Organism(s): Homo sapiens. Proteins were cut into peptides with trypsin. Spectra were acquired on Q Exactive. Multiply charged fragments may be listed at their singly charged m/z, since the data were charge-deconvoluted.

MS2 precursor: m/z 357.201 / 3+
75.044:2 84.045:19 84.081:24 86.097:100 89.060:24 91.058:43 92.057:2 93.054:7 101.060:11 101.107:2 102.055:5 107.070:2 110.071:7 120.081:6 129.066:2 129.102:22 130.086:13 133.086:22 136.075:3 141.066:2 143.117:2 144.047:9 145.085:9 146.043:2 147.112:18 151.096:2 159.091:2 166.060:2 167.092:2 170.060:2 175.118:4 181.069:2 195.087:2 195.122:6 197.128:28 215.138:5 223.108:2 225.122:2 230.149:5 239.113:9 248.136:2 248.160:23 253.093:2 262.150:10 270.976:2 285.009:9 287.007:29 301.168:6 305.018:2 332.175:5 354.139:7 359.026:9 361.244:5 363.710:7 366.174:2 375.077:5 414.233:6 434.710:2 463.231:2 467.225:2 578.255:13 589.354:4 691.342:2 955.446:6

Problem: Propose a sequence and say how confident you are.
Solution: {"ELTHDIITK": "99%"}

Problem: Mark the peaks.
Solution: 84.045 [E-H2O immonium], 84.081 [K-NH3 immonium], 86.097 [L/I immonium], 101.107 [K immonium], 102.055 [a_1+], 110.071 [H immonium], 129.102 [y_1-H2O+], 130.086 [y_1-NH3+], 147.112 [y_1+], 215.138 [a_2+], 225.122 [b_2-H2O+], 230.149 [y_2-H2O+], 248.160 [y_2+], 354.139 [int THD], 361.244 [y_3+], 363.710 [y_6++], 366.174 [int HDI], 414.233 [y_7++], 463.231 [b_4-H2O+], 467.225 [int LTHD], 578.255 [b_5-H2O+], 589.354 [y_5+], 691.342 [b_6-H2O+]

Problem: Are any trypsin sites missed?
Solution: None present.